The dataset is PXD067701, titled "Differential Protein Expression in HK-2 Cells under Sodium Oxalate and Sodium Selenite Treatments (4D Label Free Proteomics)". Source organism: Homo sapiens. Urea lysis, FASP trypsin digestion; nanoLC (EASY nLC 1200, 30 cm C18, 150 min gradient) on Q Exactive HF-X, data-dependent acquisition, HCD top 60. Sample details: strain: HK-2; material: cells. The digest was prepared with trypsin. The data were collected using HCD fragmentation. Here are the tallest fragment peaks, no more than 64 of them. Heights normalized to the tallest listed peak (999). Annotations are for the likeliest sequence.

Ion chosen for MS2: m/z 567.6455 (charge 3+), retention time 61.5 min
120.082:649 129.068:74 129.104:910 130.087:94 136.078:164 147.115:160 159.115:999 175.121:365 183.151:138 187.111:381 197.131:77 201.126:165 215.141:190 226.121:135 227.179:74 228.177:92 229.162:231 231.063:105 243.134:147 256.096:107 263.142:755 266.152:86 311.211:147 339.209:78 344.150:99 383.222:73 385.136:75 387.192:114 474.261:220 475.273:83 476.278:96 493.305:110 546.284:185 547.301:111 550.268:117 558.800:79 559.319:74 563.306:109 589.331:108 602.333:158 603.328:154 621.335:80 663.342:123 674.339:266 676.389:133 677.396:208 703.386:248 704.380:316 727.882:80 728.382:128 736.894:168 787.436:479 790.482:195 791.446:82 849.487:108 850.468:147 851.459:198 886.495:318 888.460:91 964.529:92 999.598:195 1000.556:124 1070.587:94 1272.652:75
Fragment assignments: 175.121 is y1, 383.222 is y3, 546.284 is y4, 674.339 is y5, 787.436 is y6, 886.495 is y7, 999.598 is y8, 1272.652 is y11, 187.111 is b2, 728.382 is b13^2, 159.115 is a2, 387.192 is internal-DSAL, 136.078 is immonium Y
Best candidate: SVLEDSALVLQYHAR
Confidence: secure
Calculated mass: 1699.8893 Da; Precursor mass error: +14.9 ppm; Intensity explained: 31%; Backbone bonds with an ion: 10 of 14; Species: Homo sapiens